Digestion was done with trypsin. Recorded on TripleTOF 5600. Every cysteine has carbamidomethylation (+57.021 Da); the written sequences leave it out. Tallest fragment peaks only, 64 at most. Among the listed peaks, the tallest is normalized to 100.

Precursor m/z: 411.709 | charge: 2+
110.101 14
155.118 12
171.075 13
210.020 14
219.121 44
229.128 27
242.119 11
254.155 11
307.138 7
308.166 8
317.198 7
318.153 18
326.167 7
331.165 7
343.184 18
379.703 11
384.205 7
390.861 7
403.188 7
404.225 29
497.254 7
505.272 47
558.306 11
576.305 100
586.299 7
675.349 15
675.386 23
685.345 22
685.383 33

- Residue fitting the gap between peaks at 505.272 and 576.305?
  Gap 71.033: alanine (A), residue mass 71.037.

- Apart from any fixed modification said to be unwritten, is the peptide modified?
  Yes. Present: oxidation on M1.

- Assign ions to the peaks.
  317.198 [y3+] | 404.225 [y4+] | 505.272 [y5+] | 576.305 [y6+] | 675.386 [y7+] | 318.153 [b3+] | 229.128 [y2-NH3+] | 558.306 [y6-H2O+] | 254.155 [b3-CH4SO+] | 219.121 [a2+] | 403.188 [prec-NH3++] | 331.165 [internal-ATSA]

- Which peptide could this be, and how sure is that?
  M[+15.9949]VATSAAR (prob. 99%)

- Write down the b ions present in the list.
  b3.

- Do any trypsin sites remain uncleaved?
  No, none.

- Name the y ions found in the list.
  y3, y4, y5, y6 and y7.